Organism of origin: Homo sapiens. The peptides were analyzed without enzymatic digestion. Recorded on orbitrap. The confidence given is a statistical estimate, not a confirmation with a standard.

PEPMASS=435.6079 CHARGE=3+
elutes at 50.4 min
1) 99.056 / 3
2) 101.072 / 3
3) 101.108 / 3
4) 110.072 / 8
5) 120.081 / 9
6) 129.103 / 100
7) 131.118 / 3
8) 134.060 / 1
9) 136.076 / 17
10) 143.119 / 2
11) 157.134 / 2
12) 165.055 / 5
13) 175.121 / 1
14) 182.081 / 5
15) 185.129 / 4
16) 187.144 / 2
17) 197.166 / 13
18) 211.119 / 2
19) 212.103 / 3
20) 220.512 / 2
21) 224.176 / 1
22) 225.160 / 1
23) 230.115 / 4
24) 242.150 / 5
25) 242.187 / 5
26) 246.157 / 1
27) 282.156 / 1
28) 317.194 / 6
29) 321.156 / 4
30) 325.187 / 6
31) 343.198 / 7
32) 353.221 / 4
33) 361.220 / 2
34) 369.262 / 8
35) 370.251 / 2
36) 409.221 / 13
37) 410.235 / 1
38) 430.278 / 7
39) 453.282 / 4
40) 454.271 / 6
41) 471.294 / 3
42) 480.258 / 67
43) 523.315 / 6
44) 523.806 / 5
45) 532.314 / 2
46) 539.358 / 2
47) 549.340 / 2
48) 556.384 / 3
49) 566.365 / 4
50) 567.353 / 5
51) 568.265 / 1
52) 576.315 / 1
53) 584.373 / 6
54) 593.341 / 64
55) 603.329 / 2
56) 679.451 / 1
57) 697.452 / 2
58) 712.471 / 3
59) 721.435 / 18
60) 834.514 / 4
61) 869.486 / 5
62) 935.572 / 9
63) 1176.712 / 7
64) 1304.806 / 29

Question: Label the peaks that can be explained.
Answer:
182.081 y1 +Y
409.221 y3 +AR
480.258 y4 +A
593.341 y5 +L
721.435 y6 +K
361.220 y6++
834.514 y7 +L
935.572 y8 +T
532.314 y9++ +Q
1176.712 y10 +I
242.187 b2 +KI
370.251 b3 +Q
471.294 b4 +T
584.373 b5 +L
712.471 b6 +K
321.156 y2-NH3
576.315 y5-NH3
523.315 y9-H2O++
523.806 y9-NH3++
224.176 b2-H2O
225.160 b2-NH3
353.221 b3-NH3
453.282 b4-H2O
454.271 b4-NH3
566.365 b5-H2O
567.353 b5-NH3
101.108 a1
556.384 a5
1304.806 prec
157.134 internal LA-CO
185.129 internal LA
212.103 internal QT-H2O
230.115 internal QT
242.150 internal IQ
325.187 internal IQT-H2O
343.198 internal IQT
101.072 immonium Q
136.076 immonium Y

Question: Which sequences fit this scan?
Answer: KIQTLKLAARY [confident]

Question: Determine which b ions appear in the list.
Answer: b2, b3, b4, b5 and b6.

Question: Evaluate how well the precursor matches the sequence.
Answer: Theoretical m/z 435.6065; mass error +3.3 ppm.